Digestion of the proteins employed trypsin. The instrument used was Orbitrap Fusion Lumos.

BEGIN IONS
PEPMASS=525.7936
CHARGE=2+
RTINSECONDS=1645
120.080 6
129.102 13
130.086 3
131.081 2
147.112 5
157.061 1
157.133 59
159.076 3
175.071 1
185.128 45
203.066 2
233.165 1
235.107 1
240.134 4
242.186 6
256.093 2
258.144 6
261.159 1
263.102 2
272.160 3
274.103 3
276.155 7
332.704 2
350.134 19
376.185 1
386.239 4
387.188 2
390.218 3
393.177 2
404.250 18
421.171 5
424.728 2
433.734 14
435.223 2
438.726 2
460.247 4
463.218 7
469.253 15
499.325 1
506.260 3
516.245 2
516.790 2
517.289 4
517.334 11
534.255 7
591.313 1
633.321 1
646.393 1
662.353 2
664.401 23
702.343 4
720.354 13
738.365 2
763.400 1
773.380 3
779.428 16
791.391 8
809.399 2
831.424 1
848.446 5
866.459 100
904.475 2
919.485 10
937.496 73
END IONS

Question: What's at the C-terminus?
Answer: K (lysine).

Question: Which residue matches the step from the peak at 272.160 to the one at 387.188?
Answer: The gap equals 115.028 and corresponds to aspartate (D), which has a residue mass of 115.027.

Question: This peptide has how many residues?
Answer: 9 amino acid residues.

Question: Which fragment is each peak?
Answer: Imm-F = 120.080; y1-18 = 129.102; y1-17 = 130.086; int(AS-28) = 131.081; y1 = 147.112; a2 = 157.133; int(AS) = 159.076; int(SD-28) = 175.071; b2 = 185.128; int(SD) = 203.066; int(FL-28) = 233.165; int(DF-28) = 235.107; int(LK) = 242.186; int(ASD-18) = 256.093; y2-18 = 258.144; int(FL) = 261.159; int(DF) = 263.102; b3 = 272.160; int(ASD) = 274.103; y2 = 276.155; y5^2+ = 332.704; int(SDF) = 350.134; int(DFL) = 376.185; y3-18 = 386.239; b4 = 387.188; y6^2+ = 390.218; y3 = 404.250; int(ASDF) = 421.171; y7-18^2+ = 424.728; y7^2+ = 433.734; y8-18^2+ = 460.247; int(SDFL) = 463.218; y8^2+ = 469.253; y4-18 = 499.325; a5 = 506.260; b5-18 = 516.245; precursor-18^2+ = 516.790; y4 = 517.334; b5 = 534.255; y5-18 = 646.393; y5 = 664.401; y6 = 779.428; y7-18 = 848.446; y7 = 866.459; b8 = 904.475; y8-18 = 919.485; y8 = 937.496

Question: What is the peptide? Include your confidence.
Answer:
1. IASDFLKEK (99%)

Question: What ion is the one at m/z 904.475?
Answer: For m/z 904.475, the assignment is b8: the first 8 residues (IASDFLKE), charge 1+.

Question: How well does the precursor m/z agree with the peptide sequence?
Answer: The calculated m/z comes out at 525.7951, for an error of -2.9 ppm.